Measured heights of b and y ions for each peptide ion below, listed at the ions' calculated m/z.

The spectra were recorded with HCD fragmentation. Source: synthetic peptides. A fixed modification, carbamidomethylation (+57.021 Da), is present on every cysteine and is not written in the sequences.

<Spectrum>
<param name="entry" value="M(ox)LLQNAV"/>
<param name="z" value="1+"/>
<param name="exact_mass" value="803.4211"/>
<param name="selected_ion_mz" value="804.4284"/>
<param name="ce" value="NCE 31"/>
<mass_to_charge>687.349 616.312 544.309 502.269 431.225 374.211 303.166 261.127 189.123</mass_to_charge>
<intensity>19 7 5 18 12 100 7 75 4</intensity>
<annotation>"b6" "b5" "y5" "b4" "y4" "b3" "y3" "b2" "y2"</annotation>
</Spectrum>

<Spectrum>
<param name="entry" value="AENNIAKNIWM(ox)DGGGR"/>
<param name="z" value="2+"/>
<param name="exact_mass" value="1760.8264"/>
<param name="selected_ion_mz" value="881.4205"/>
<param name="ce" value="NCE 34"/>
<mass_to_charge>1416.658 1333.668 1220.584 1149.547 1021.452 907.409 855.432 794.325 781.381 741.389 724.359 613.294 608.246 542.257 461.210 429.173 346.183 315.130 289.162 201.087 175.119</mass_to_charge>
<intensity>5 7 36 23 29 12 12 29 7 5 11 14 9 29 20 59 100 23 7 20 20</intensity>
<annotation>"b12" "y12" "y11" "y10" "y9" "y8" "b8" "y7" "y14^2" "b7" "y13^2" "b6" "y6" "b5" "y5" "b4" "y4" "b3" "y3" "b2" "y1"</annotation>
</Spectrum>

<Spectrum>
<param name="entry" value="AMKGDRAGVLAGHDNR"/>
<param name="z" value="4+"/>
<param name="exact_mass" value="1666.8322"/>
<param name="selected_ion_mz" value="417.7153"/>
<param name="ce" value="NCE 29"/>
<mass_to_charge>886.456 782.390 733.385 640.826 598.269 583.313 564.303 541.248 535.792 532.939 505.262 500.274 489.259 469.744 460.566 446.560 443.732 441.233 427.553 404.189 391.699 389.211 388.201 335.157 330.168 299.638 289.162 271.128 203.085 175.119</mass_to_charge>
<intensity>2 4 4 1 31 4 4 11 2 18 3 8 100 2 3 68 8 2 2 32 10 7 1 17 1 19 47 32 7 11</intensity>
<annotation>"b9" "y7" "y14^2" "y12^2" "y5" "y11^2" "b12^2" "y4" "b11^2" "y15^3" "y10^2" "b10^2" "y14^3" "y9^2" "b14^3" "y13^3" "b9^2" "y8^2" "y12^3" "y3" "y7^2" "y11^3" "b4" "y6^2" "b6^2" "y5^2" "y2" "y4^2" "b2" "y1"</annotation>
</Spectrum>

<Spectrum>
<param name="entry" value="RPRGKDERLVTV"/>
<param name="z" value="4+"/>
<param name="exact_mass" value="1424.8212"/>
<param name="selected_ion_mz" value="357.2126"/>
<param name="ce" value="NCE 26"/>
<mass_to_charge>604.355 554.820 436.921 420.228 403.239 370.216 355.706 332.521 298.193 219.134 118.086</mass_to_charge>
<intensity>4 2 100 1 72 22 18 19 2 9 21</intensity>
<annotation>"b10^2" "b9^2" "b11^3" "b7^2" "b10^3" "b9^3" "b6^2" "b8^3" "b5^2" "y2" "y1"</annotation>
</Spectrum>

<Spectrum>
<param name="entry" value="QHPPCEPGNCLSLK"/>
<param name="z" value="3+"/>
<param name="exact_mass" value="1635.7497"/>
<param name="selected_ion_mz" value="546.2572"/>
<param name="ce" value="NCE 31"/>
<mass_to_charge>1017.503 888.461 791.408 749.304 734.387 686.323 637.797 460.313 460.230 444.734 423.682 375.155 363.178 347.229 310.634 266.125 260.197 147.113</mass_to_charge>
<intensity>3 90 36 19 15 8 1 8 16 100 1 6 7 15 7 11 6 13</intensity>
<annotation>"y9" "y8" "y7" "b6" "y6" "y12^2" "y11^2" "y4" "b4" "y8^2" "b7^2" "b6^2" "b3" "y3" "b5^2" "b2" "y2" "y1"</annotation>
</Spectrum>

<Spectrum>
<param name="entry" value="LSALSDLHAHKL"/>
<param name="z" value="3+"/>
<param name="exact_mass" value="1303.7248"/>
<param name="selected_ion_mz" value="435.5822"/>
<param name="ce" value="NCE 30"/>
<mass_to_charge>1033.579 920.495 833.463 718.436 605.352 596.328 587.322 552.812 517.293 468.293 460.751 397.256 359.722 303.180 272.160 260.197 201.123 132.102</mass_to_charge>
<intensity>18 88 17 21 29 100 21 65 64 22 65 35 18 9 28 40 46 6</intensity>
<annotation>"y9" "y8" "y7" "y6" "y5" "y11^2" "b11^2" "y10^2" "y9^2" "y4" "y8^2" "y3" "y6^2" "y5^2" "b3" "y2" "b2" "y1"</annotation>
</Spectrum>